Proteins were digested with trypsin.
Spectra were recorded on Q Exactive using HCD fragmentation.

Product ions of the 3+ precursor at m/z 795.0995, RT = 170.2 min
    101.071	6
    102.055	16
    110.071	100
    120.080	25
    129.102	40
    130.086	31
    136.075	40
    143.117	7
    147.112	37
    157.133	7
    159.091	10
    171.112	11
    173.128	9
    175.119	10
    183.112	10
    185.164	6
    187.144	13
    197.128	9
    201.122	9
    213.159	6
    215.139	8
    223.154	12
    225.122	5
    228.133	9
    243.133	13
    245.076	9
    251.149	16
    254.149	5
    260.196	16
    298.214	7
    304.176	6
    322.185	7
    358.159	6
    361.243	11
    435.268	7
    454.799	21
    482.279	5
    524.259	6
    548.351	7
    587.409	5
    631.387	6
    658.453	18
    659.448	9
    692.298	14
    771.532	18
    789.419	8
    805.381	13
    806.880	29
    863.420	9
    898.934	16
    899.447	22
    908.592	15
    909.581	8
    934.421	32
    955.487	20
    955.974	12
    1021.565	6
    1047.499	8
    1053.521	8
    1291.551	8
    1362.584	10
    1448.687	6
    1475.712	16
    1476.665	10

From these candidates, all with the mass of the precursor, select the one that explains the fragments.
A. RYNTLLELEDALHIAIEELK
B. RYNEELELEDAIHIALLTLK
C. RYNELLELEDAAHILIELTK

B fits best.

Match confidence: 99%
Ions assigned: 102.06 (E immonium) | 110.07 (H immonium) | 129.10 (y(1)-H2O) | 130.09 (y(1)-NH3) | 136.08 (Y immonium) | 147.11 (y(1)) | 187.14 (internal LT-CO) | 197.13 (internal LT-H2O) | 215.14 (internal LT) | 223.15 (internal IH-CO) | 225.12 (internal EL-H2O) | 243.13 (internal EL) | 245.08 (internal ED) | 251.15 (internal IH) | 260.20 (y(2)) | 298.21 (internal IAL) | 322.19 (internal AIH) | 358.16 (internal LED) | 361.24 (y(3)) | 435.27 (internal AIHI) | 454.80 (y(8)(2+)) | 524.26 (b(8)(2+)) | 587.41 (y(5)) | 658.45 (y(6)) | 692.30 (b(5)) | 771.53 (y(7)) | 789.42 (precursor-NH3(3+)) | 805.38 (b(6)) | 806.88 (b(13)(2+)) | 863.42 (b(14)(2+)) | 898.93 (b(15)(2+)) | 908.59 (y(8)) | 934.42 (b(7)) | 955.49 (b(16)(2+)) | 1047.50 (b(8)) | 1475.71 (b(12))